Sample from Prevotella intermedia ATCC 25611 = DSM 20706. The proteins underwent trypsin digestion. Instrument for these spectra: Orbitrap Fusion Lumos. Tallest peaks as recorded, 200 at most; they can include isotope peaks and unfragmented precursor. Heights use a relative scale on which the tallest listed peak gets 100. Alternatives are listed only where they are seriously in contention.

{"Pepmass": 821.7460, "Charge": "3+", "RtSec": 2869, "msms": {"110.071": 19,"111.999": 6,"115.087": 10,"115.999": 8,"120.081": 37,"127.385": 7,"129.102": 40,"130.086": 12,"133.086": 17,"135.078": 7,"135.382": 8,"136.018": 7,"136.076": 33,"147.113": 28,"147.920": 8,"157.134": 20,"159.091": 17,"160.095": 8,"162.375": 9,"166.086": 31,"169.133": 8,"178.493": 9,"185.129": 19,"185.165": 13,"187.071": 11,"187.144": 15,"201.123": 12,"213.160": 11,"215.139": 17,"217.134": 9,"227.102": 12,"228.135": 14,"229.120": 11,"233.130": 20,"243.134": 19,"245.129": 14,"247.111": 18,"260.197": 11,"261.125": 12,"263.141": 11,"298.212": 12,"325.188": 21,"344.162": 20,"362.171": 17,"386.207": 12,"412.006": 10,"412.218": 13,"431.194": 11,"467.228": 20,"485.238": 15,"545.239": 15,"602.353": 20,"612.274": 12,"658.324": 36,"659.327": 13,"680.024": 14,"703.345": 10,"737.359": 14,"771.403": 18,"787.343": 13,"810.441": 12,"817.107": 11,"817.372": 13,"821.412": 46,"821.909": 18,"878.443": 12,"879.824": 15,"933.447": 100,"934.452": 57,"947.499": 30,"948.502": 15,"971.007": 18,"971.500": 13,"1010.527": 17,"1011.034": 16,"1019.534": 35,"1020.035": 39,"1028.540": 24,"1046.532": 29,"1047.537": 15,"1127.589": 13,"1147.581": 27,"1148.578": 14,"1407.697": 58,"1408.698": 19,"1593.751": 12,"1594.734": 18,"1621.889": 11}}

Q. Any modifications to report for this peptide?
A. Yep: oxidation on M2.

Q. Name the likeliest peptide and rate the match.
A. VM[+15.9949]SPNILVGEPYTLPFEEHFK (prob. 99%)

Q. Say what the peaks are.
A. immonium H = 110.071, immonium F = 120.081, y1-H2O = 129.102, y1-NH3 = 130.086, immonium Y = 136.076, y1 = 147.113, b2 = 247.111, internal-PNI = 325.188, internal-PYT-H2O = 344.162, internal-PYT = 362.171, internal-SPNI = 412.218, b4 = 431.194, y7^2 = 467.228, b5 = 545.239, b6 = 658.324, b6 isotope = 659.327, b7 = 771.403, internal-PFEEHF = 787.343, y7 = 933.447, y7 isotope = 934.452, y8 = 1046.532, y8 isotope = 1047.537, y9 = 1147.581, y9 isotope = 1148.578, y11 = 1407.697, y11 isotope = 1408.698, y13 = 1593.751

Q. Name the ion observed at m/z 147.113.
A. mz=147.113; ion=y1; description=the last residue (K), charge 1+

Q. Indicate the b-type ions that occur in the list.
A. b2, b4, b5, b6 and b7.